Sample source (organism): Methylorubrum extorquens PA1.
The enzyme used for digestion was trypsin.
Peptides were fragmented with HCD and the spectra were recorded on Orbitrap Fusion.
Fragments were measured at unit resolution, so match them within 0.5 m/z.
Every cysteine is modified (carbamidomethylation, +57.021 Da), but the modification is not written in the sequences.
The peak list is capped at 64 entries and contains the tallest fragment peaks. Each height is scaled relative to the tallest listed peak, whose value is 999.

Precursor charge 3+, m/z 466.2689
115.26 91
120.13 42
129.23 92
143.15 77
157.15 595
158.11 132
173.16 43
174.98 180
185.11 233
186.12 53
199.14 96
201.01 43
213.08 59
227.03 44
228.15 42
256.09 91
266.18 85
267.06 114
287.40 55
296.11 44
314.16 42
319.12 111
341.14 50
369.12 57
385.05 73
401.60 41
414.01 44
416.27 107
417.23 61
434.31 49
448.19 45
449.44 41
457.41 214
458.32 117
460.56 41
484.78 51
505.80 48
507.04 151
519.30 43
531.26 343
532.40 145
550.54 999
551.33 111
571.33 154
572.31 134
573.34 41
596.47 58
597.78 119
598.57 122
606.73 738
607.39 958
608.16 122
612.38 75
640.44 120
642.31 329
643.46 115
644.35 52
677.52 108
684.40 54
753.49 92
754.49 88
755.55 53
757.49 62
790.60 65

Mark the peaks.
157.15 -> a2, 173.16 -> y3 2+, 174.98 -> y1, 185.11 -> b2, 416.27 -> y4, 457.41 -> y8 2+, 507.04 -> y9 2+, 550.54 -> y10 2+, 597.78 -> y11-H2O 2+, 606.73 -> y11 2+, 640.44 -> b6, 642.31 -> y6, 643.46 -> y6 iso1, 757.49 -> y7

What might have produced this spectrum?
ALLSVRDPEAVAR (0.99)

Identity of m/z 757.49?
The peak at m/z 757.49 is the ion y7, which here means the last 7 residues (DPEAVAR), charge 1+.

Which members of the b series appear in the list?
b2 and b6.

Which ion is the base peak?
That peak, m/z 550.54, is y10 2+: the last 10 residues (SVRDPEAVAR), charge 2+.